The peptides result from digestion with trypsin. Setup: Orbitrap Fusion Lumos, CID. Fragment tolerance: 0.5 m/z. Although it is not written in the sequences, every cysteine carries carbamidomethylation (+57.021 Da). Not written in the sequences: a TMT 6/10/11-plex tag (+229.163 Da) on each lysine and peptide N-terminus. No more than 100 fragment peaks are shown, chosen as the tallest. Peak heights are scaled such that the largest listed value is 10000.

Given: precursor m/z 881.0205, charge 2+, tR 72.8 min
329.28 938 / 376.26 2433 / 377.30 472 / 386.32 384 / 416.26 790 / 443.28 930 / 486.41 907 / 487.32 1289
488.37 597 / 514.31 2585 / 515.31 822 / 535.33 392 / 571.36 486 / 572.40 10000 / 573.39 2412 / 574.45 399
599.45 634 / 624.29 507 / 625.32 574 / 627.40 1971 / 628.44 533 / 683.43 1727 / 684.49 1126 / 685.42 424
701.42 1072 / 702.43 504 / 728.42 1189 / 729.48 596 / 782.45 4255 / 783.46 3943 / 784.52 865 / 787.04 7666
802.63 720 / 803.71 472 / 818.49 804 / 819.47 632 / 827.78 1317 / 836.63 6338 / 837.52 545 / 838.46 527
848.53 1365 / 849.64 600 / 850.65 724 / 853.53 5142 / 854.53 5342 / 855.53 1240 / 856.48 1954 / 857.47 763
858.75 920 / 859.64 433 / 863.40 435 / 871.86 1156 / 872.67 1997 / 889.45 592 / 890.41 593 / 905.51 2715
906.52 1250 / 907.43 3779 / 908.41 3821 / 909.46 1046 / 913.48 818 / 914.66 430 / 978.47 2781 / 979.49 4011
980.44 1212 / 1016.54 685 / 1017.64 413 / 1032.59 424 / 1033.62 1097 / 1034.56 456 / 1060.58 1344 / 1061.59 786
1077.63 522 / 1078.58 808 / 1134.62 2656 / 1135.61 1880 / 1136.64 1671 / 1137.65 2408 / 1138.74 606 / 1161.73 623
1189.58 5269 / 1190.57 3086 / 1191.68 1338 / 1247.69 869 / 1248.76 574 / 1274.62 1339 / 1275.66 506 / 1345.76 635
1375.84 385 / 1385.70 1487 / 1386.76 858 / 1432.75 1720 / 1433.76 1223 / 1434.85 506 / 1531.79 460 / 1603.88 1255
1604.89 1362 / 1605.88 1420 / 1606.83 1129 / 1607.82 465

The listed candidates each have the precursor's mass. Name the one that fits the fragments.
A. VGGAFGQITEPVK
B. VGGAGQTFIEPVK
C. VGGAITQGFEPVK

Best fit: C

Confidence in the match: 0.99
Marked peaks: 376.26 y1, 572.40 y3, 701.42 y4, 848.53 y5, 905.51 y6, 1033.62 y7, 1134.62 y8, 1247.69 y9, 624.29 y9++, 1375.84 y11, 1432.75 y12, 329.28 b1, 386.32 b2, 443.28 b3, 514.31 b4, 627.40 b5, 728.42 b6, 856.48 b7, 913.48 b8, 1060.58 b9, 1189.58 b10, 1385.70 b12, 683.43 y4-H2O, 1016.54 y7-NH3, 486.41 a4, 599.45 a5, 1032.59 a9, 1161.73 a10, 871.86 precursor-H2O++, 377.30 y1 M+1, 515.31 b4 M+1, 573.39 y3 M+1, 628.44 b5 M+1, 702.43 y4 M+1, 729.48 b6 M+1, 849.64 y5 M+1, 857.47 b7 M+1, 906.52 y6 M+1, 914.66 b8 M+1, 1017.64 y7-NH3 M+1, 1034.56 y7 M+1, 1061.59 b9 M+1, 1135.61 y8 M+1, 1190.57 b10 M+1, 1248.76 y9 M+1, 1386.76 b12 M+1, 1433.76 y12 M+1